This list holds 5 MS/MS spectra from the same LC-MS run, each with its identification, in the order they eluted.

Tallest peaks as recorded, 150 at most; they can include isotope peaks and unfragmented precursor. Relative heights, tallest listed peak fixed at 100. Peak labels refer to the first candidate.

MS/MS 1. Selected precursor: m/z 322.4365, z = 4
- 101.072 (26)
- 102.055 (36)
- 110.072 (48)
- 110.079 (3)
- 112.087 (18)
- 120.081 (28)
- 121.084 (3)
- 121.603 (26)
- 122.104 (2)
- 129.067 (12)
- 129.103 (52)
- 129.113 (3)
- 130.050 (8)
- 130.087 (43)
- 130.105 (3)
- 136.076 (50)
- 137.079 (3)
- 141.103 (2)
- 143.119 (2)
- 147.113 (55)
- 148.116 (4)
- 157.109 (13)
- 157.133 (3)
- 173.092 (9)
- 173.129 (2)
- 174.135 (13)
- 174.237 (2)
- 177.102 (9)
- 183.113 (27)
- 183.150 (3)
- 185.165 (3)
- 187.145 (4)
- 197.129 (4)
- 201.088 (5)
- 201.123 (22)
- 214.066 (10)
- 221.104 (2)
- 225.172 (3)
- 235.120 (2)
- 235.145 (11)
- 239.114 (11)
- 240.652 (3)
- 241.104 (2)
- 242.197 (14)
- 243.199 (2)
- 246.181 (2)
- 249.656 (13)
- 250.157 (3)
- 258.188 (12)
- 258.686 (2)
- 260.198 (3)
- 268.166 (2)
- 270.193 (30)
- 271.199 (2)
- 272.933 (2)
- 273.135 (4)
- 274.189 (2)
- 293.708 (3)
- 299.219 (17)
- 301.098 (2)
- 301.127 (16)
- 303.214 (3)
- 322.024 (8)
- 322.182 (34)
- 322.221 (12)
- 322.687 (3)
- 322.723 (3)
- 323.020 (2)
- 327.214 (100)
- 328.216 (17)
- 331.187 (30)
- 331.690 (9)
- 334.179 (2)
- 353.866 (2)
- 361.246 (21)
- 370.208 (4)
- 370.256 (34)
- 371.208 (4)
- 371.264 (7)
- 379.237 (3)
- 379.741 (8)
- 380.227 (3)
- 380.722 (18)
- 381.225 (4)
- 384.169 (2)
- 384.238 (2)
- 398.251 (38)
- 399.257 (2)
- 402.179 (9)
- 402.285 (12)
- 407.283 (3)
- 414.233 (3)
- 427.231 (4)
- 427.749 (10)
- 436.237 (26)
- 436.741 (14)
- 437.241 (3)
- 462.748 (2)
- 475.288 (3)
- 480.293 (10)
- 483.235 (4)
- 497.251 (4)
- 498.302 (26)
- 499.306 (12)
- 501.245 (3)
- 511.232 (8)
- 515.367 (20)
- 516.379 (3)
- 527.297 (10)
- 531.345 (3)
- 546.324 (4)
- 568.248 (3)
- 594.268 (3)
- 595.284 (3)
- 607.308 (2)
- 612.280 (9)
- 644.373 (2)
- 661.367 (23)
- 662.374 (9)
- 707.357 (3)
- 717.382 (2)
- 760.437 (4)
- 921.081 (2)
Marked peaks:
int GA-CO	101.072
immonium E	102.055
immonium H	110.072
immonium R-NH3	112.087
int GA	129.067
y1-H2O	129.103
a1	129.113
y1-NH3	130.087
immonium Y	136.076
immonium Y M+1	137.079
y1	147.113
y1 M+1	148.116
int AE-CO	173.092
int AE	201.088
int HT-H2O	221.104
int HT	239.114
y4-H2O(2+)	240.652
a2	242.197
a2 M+1	243.199
y4(2+)	249.656
y4(2+) M+1	250.157
y2	260.198
b2	270.193
int YH-CO	273.135
a3	299.219
int YH	301.127
b3	327.214
b3 M+1	328.216
y5(2+)	331.187
y5(2+) M+1	331.690
y3	361.246
a4	370.256
a4 M+1	371.264
y6(2+)	380.722
y6(2+) M+1	381.225
int YHT-H2O	384.169
b4	398.251
b4 M+1	399.257
int YHT	402.179
y7-H2O(2+)	436.237
y7-H2O(2+) M+1	436.741
y7-H2O(2+) M+2	437.241
y4-H2O	480.293
y4	498.302
y4 M+1	499.306
int VYHT	501.245
b5	527.297
y5	661.367
y5 M+1	662.374
y6	760.437
Call: RLGAEVYHTLK
Conf.: 99%
Molecular formula: C58H95N17O16 | Calculated monoisotopic mass: 1285.7143 Da | Organism: Mus musculus

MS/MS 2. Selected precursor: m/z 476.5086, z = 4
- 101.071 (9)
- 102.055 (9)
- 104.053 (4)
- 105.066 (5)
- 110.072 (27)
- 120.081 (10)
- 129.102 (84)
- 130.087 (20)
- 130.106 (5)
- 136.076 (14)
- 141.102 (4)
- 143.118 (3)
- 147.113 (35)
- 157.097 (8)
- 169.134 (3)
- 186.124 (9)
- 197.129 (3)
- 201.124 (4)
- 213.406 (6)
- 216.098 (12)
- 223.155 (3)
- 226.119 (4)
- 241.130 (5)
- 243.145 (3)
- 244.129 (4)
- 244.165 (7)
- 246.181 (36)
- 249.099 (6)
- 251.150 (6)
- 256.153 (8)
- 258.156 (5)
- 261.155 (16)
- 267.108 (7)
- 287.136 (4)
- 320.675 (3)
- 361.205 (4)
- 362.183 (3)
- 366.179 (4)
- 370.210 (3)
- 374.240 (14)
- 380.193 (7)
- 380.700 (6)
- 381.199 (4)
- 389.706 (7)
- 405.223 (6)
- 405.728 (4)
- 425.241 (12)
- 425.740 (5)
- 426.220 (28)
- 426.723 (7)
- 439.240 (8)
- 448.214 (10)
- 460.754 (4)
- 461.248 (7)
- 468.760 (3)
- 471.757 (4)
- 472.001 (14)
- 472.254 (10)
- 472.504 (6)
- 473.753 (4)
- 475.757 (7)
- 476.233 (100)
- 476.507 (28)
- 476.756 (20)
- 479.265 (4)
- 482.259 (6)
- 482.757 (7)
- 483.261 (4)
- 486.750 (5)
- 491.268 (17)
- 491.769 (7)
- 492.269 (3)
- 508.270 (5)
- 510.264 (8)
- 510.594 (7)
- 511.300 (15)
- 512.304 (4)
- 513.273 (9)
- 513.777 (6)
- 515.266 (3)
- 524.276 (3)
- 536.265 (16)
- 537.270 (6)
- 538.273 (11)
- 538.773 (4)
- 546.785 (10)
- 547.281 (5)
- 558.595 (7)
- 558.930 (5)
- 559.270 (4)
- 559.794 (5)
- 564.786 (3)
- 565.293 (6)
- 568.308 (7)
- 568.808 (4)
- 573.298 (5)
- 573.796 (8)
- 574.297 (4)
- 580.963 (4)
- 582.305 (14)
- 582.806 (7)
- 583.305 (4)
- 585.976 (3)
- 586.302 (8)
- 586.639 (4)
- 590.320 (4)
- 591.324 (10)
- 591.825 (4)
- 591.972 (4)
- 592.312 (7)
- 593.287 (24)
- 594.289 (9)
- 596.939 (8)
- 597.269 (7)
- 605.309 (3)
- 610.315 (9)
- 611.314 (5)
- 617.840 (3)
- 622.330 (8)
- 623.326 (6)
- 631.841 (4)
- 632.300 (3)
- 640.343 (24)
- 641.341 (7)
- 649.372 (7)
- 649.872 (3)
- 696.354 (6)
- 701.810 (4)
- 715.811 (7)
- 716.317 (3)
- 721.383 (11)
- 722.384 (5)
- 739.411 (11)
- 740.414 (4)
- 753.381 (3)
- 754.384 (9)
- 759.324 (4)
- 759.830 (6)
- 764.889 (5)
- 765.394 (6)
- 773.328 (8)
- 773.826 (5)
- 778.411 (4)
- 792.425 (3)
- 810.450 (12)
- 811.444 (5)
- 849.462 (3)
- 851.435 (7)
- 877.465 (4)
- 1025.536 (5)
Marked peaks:
immonium Q	101.071
immonium E	102.055
immonium M	104.053
immonium H	110.072
immonium F	120.081
y1-H2O	129.102
y1-NH3	130.087
y1-H2O M+1	130.106
y1	147.113
int GV	157.097
int GK	186.124
int SQ	216.098
int HI-CO	223.155
b6(3+)	241.130
y2-H2O	243.145
y2-NH3	244.129
int EH-H2O	249.099
int HI	251.150
y4(2+)	256.153
b2	258.156
y2	261.155
int EH	267.108
int SQA	287.136
y5(2+)	320.675
y6-H2O(2+)	361.205
int EHI-H2O	362.183
int VEH	366.179
y6(2+)	370.210
y3	374.240
int EHI	380.193
b7-H2O(2+)	380.700
b7-H2O(2+) M+1	381.199
b7(2+)	389.706
b3	405.223
b8(2+)	439.240
y8-H2O(2+)	460.754
y8-NH3(2+)	461.248
p-H2O(4+)	471.757
p-NH3(4+)	472.001
p-NH3(4+) M+1	472.254
p-NH3(4+) M+2	472.504
b9-H2O(2+)	473.753
int VEHI	479.265
b9(2+)	482.757
b9(2+) M+1	483.261
a4	508.270
b14(3+)	510.264
b14(3+) M+1	510.594
y4	511.300
y4 M+1	512.304
y9(2+)	513.273
y9(2+) M+1	513.777
b4	536.265
b4 M+1	537.270
b10-NH3(2+)	538.273
b10-NH3(2+) M+1	538.773
b10(2+)	546.785
a5	565.293
b11-H2O(2+)	573.298
b11-NH3(2+)	573.796
b11-NH3(2+) M+1	574.297
b11(2+)	582.305
b11(2+) M+1	582.806
b11(2+) M+2	583.305
b16(3+)	585.976
y11(2+)	591.324
y11(2+) M+1	591.825
b5	593.287
b5 M+1	594.289
y5-H2O	622.330
b12(2+)	631.841
y5	640.343
y5 M+1	641.341
b13(2+)	696.354
b6	721.383
b6 M+1	722.384
y6	739.411
y6 M+1	740.414
b14(2+)	764.889
b14(2+) M+1	765.394
b7	778.411
y7	810.450
b8	877.465
y9	1025.536
Call: TRFMGKGVSQAVEHINK as its M+1 isotope
Conf.: 99%
Molecular formula: C82H136N26O24S | Calculated monoisotopic mass: 1900.9942 Da

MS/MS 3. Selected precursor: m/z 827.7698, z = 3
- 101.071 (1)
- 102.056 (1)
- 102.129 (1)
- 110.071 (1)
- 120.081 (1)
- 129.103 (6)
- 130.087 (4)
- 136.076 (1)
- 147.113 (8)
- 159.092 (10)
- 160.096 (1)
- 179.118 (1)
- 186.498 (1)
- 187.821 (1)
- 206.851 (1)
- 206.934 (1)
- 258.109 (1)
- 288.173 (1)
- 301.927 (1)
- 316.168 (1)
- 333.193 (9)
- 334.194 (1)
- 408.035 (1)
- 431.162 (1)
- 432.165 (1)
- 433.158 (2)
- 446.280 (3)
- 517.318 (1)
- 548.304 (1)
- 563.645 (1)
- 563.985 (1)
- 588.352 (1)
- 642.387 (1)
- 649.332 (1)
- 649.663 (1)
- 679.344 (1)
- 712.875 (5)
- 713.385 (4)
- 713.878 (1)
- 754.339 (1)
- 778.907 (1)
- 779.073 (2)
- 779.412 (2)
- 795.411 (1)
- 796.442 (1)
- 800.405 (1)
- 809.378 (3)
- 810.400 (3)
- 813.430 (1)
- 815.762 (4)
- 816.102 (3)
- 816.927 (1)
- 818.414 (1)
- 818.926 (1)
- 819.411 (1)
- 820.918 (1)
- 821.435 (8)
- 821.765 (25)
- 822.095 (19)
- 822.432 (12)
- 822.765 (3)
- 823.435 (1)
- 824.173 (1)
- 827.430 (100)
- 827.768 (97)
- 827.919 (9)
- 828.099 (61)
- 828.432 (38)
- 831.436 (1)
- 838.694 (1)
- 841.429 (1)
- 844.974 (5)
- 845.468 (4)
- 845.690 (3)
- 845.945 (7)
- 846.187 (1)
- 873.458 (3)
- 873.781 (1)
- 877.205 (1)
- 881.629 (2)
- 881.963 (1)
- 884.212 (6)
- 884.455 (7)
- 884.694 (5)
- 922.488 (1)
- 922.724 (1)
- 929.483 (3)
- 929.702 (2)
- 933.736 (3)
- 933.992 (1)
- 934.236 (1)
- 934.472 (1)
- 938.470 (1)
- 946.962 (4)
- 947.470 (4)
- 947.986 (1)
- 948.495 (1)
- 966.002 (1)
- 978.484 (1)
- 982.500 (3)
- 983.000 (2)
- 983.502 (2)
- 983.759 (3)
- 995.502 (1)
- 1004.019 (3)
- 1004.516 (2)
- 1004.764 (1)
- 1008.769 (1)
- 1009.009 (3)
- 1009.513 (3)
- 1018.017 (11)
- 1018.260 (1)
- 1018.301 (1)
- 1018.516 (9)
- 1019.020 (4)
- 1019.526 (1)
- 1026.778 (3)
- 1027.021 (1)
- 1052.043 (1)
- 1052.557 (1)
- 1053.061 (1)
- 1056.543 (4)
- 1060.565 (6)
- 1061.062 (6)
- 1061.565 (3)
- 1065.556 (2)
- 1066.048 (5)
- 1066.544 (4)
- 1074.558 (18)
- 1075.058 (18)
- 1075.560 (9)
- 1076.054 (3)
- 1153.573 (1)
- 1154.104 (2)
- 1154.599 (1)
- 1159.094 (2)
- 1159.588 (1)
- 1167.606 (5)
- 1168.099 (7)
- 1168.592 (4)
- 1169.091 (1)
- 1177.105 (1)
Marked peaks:
a1	101.071
immonium E	102.056
y1-H2O	129.103
y1-NH3	130.087
y1	147.113
immonium W	159.092
immonium W M+1	160.096
int AGE	258.109
y2-NH3	316.168
y2	333.193
y2 M+1	334.194
y3	446.280
y4	517.318
b9(2+)	548.304
y5	588.352
b12(2+)	712.875
b15(2+)	818.414
p-H2O(3+)	821.435
p-NH3(3+)	821.765
p-NH3(3+) M+1	822.095
p-NH3(3+) M+2	822.432
p-NH3(3+) M+3	822.765
b17-H2O(2+)	873.458
y9-H2O	884.455
b18-NH3(2+)	938.470
b18(2+)	946.962
b18(2+) M+1	947.470
y18(2+)	978.484
b19(2+)	982.500
b19(2+) M+1	983.000
b19(2+) M+2	983.502
b20-H2O(2+)	1009.009
b20-H2O(2+) M+1	1009.513
b20(2+)	1018.017
b20(2+) M+1	1018.516
b20(2+) M+2	1019.020
b20(2+) M+3	1019.526
y11	1056.543
b21-H2O(2+)	1065.556
b21-NH3(2+)	1066.048
b21-NH3(2+) M+1	1066.544
b21(2+)	1074.558
b21(2+) M+1	1075.058
b21(2+) M+2	1075.560
b21(2+) M+3	1076.054
b22-NH3(2+)	1159.094
b22-NH3(2+) M+1	1159.588
b22(2+)	1167.606
b22(2+) M+1	1168.099
b22(2+) M+2	1168.592
b22(2+) M+3	1169.091
Call: QPISVRREEVTEPGGAGEAALWK as its M+1 isotope
Conf.: 90%
Molecular formula: C108H174N32O35 | Calculated monoisotopic mass: 2479.2819 Da | Organism: Mus musculus

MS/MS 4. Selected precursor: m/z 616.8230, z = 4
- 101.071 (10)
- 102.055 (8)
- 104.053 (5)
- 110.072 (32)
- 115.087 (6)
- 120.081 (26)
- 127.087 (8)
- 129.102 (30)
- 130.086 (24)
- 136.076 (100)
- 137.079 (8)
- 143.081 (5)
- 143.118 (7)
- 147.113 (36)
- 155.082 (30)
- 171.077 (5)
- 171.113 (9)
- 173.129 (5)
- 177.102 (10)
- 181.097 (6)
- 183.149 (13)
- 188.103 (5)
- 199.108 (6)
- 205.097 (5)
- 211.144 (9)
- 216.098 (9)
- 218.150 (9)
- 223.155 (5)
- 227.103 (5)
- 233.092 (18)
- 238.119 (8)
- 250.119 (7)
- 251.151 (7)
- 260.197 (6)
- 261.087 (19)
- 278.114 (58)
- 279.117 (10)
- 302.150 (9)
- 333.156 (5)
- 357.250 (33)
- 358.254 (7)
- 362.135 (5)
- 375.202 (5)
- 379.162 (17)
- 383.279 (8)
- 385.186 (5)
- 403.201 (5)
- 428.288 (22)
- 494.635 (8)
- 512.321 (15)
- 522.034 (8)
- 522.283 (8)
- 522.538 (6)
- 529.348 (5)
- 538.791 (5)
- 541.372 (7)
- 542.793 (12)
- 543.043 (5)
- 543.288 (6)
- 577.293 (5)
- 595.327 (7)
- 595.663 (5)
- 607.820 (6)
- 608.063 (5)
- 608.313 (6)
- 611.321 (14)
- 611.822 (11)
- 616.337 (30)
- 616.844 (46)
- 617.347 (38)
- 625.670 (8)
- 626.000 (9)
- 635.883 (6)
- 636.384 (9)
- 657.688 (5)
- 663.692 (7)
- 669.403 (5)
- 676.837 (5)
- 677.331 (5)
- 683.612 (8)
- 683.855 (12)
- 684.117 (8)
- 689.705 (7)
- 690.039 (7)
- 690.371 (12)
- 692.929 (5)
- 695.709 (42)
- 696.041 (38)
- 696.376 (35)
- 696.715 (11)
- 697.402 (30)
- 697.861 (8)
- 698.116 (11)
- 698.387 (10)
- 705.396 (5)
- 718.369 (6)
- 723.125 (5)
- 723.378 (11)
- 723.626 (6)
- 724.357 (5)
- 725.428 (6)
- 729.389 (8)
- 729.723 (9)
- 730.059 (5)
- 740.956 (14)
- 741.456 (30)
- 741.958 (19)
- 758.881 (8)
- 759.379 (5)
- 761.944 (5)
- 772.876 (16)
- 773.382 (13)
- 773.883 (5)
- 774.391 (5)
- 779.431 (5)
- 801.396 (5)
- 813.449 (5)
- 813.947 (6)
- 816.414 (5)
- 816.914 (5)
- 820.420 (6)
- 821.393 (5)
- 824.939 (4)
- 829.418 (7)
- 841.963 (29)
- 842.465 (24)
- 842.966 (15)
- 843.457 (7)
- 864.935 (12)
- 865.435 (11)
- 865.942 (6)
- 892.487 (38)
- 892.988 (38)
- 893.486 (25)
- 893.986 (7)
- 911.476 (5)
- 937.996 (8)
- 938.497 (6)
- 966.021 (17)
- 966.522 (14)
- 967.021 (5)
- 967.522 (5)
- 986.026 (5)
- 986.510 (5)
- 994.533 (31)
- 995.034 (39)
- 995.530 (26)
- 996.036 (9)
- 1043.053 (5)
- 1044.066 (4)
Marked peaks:
immonium Q	101.071
immonium H	110.072
immonium F	120.081
int PG-CO	127.087
y1-H2O	129.102
y1-NH3	130.086
immonium Y	136.076
immonium Y M+1	137.079
y1	147.113
int PG	155.082
int TP-CO	171.113
int GF-CO	177.102
int TP-H2O	181.097
int PL-CO	183.149
int NT-CO	188.103
int TP	199.108
int GF	205.097
int PL	211.144
int NT	216.098
int HI-CO	223.155
a2	250.119
int HI	251.151
y2	260.197
b2-NH3	261.087
b2	278.114
b2 M+1	279.117
int PGF	302.150
y3	357.250
y3 M+1	358.254
b3-NH3	362.135
int VQF	375.202
b3	379.162
int TPGF	403.201
y4	428.288
y19(4+)	522.034
y19(4+) M+1	522.283
y19(4+) M+2	522.538
y5	541.372
y16(3+)	595.327
y16(3+) M+1	595.663
y19(3+)	695.709
y19(3+) M+1	696.041
y19(3+) M+2	696.376
y19(3+) M+3	696.715
y20(3+)	729.389
y20(3+) M+1	729.723
y20(3+) M+2	730.059
y13(2+)	761.944
y14(2+)	813.449
y14(2+) M+1	813.947
y15(2+)	841.963
y15(2+) M+1	842.465
y15(2+) M+2	842.966
y16(2+)	892.487
y16(2+) M+1	892.988
y16(2+) M+2	893.486
y16(2+) M+3	893.986
y17(2+)	966.021
y17(2+) M+1	966.522
y17(2+) M+2	967.021
y17(2+) M+3	967.522
y18-NH3(2+)	986.026
y18(2+)	994.533
y18(2+) M+1	995.034
y18(2+) M+2	995.530
y18(2+) M+3	996.036
y19(2+)	1043.053
Call: YNTPGFTGCLSRVQFNHIAPLK as its M+1 isotope
Conf.: 99%
Molecular formula: C112H171N31O30S | Calculated monoisotopic mass: 2462.2529 Da | Organism: Mus musculus

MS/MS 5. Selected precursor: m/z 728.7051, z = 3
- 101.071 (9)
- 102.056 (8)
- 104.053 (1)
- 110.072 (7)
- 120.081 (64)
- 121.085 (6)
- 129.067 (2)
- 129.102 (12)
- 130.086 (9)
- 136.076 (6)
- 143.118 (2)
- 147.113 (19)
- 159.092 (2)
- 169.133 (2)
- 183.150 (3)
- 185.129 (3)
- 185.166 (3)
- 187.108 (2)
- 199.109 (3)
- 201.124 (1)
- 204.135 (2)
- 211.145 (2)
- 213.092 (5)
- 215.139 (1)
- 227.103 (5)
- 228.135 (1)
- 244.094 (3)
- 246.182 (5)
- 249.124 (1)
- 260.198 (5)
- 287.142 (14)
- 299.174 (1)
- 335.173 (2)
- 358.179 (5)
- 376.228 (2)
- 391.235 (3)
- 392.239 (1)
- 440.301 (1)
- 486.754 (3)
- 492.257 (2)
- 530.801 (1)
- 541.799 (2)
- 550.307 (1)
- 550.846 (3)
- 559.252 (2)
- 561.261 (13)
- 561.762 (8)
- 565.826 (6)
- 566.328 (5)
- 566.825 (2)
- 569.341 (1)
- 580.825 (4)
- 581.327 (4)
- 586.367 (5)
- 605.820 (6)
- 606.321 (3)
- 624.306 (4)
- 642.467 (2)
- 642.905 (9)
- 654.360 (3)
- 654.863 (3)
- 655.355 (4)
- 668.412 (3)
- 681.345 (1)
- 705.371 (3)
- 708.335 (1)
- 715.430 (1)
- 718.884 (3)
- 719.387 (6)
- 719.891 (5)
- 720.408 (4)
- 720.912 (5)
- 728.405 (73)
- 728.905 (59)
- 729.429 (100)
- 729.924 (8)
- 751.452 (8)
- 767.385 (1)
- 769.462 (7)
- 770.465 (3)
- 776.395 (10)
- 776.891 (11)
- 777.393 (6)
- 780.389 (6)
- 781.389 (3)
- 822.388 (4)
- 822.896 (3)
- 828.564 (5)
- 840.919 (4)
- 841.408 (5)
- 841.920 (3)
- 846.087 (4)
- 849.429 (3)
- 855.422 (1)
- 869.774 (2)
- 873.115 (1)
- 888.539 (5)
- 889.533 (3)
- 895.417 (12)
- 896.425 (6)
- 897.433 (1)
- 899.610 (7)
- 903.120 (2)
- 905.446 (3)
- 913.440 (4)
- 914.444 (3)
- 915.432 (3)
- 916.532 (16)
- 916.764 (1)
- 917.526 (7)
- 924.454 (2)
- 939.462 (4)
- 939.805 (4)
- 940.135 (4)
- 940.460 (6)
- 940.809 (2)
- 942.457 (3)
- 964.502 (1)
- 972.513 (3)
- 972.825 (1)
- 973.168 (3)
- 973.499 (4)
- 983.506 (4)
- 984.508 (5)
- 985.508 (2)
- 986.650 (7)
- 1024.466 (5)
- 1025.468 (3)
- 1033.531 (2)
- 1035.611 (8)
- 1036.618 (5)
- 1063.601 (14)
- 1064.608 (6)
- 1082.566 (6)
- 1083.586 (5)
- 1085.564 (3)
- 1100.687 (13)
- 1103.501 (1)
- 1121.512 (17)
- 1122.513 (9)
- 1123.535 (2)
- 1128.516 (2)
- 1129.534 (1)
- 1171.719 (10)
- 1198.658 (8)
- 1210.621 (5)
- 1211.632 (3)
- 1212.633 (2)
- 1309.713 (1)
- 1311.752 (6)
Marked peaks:
immonium Q	101.071
a1	102.056
immonium F	120.081
immonium F M+1	121.085
y1-H2O	129.102
y1-NH3	130.086
y1	147.113
b7-H2O(2+)	376.228
int RIAV	440.301
y10(2+)	561.261
y10(2+) M+1	561.762
b5	569.341
b10(2+)	580.825
b10(2+) M+1	581.327
y5	624.306
b6	668.412
y6-H2O	705.371
y12(2+)	708.335
b7-H2O	751.452
b7	769.462
b7 M+1	770.465
y7	780.389
y7 M+1	781.389
a8	888.539
y8	895.417
y8 M+1	896.425
y8 M+2	897.433
b8	916.532
y9	1024.466
y9 M+1	1025.468
b9	1063.601
b9 M+1	1064.608
y10-H2O	1103.501
y10	1121.512
y10 M+1	1122.513
Call: ERIAVVTFFPEN[Deamidated]GVSDFQK
Conf.: 99%
Molecular formula: C100H150N24O31 | Calculated monoisotopic mass: 2183.0899 Da | Organism: Mus musculus

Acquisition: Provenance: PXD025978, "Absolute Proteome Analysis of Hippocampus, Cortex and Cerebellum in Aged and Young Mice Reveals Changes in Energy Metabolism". The sample originates from Mus musculus. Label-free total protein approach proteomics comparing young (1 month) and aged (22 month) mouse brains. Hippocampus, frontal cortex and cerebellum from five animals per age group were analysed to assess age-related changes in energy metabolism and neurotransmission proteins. Recorded for this sample: strain: C57BL/10J; extract: SDS lysate, MED FASP LysC and trypsin digest. Protein digestion was performed with trypsin. Instrument used: Q Exactive HF. Fragmentation used: HCD.